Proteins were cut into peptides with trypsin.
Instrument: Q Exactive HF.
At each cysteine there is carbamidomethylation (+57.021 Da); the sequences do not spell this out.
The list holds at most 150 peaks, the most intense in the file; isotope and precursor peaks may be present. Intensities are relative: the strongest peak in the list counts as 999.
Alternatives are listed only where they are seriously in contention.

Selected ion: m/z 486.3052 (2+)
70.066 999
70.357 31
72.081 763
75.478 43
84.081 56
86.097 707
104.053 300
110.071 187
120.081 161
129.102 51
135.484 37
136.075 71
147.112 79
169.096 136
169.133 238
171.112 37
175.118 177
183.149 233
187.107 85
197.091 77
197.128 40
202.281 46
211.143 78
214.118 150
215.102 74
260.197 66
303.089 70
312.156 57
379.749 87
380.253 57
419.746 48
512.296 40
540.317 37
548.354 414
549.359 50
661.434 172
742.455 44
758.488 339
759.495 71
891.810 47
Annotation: y1 +R at 175.118; y4 +FIL at 548.354; y5 +L at 661.434; y6 +P at 758.488; y6^2 at 379.749; b2 +VN at 214.118; b2-NH3 at 197.091; internal PL-CO at 183.149; internal PL at 211.143; immonium P at 70.066; immonium V at 72.081; immonium L/I at 86.097; immonium F at 120.081; y6^2+i at 380.253; y4+i at 549.359; y6+i at 759.495
Candidates, best first:
  VNPLFILR	95%
PTMs: none
Elemental formula: C47H78N12O10
Precursor mass error: -0.6 ppm
Observed mass: 970.596 Da
Stretches of unproven order: V1-N2, F5-L7